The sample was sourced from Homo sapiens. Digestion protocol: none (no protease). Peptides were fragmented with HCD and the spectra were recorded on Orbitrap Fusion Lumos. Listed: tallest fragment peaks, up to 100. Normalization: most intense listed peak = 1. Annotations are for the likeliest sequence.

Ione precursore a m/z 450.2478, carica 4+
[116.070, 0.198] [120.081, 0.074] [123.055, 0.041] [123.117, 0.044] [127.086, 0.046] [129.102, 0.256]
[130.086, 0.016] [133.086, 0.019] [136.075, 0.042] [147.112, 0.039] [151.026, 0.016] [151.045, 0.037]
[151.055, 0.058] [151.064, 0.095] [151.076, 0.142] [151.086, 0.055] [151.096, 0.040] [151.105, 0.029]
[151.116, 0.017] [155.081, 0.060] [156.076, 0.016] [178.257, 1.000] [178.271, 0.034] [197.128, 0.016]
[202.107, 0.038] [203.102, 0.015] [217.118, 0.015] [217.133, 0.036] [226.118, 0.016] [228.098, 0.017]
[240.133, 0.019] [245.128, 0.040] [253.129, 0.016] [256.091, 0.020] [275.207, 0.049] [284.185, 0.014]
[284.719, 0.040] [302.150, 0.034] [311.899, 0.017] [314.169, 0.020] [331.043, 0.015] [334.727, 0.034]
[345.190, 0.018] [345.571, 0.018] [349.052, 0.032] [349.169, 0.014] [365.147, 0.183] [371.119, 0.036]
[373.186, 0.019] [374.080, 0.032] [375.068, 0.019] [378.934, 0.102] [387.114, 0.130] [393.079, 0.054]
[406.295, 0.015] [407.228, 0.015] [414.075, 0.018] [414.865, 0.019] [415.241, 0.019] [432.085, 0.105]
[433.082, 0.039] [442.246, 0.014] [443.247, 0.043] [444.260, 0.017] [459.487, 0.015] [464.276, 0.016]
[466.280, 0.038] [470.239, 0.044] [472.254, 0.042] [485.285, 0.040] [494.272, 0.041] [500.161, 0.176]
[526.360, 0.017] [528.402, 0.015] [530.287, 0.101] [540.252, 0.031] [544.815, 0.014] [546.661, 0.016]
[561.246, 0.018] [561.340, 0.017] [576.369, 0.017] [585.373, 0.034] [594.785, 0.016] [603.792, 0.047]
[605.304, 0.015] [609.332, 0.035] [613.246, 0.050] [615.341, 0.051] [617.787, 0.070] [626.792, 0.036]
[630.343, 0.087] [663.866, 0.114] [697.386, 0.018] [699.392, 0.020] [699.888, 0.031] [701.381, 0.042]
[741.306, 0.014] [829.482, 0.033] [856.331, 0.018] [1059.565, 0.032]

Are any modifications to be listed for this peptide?
No.

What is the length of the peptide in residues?
17 amino acid residues.

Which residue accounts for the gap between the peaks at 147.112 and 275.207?
Gap: 128.095 | Match: lysine (K) | Residue mass: 128.095

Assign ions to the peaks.
y1 147.11; y2 275.21; y5 630.34; y6 701.38; y7 829.48; y7 2+ 415.24; y9 1059.57; y9 2+ 530.29; y11 2+ 615.34; y12 2+ 663.87; b5 472.25; y1-NH3 130.09; a2 129.10; a5 444.26; imm. F 120.08

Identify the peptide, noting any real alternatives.
VGPFAPGITEKAPEEKK
Posterior probability: 99%

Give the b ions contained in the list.
b5.

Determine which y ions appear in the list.
y1, y2, y5, y6, y7, y9, y11 and y12.

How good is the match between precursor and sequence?
With a calculated m/z of 450.2491, the error comes to -2.9 ppm.

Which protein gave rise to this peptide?
Perilipin-3 (PLIN3, O60664), residues 418 to 434.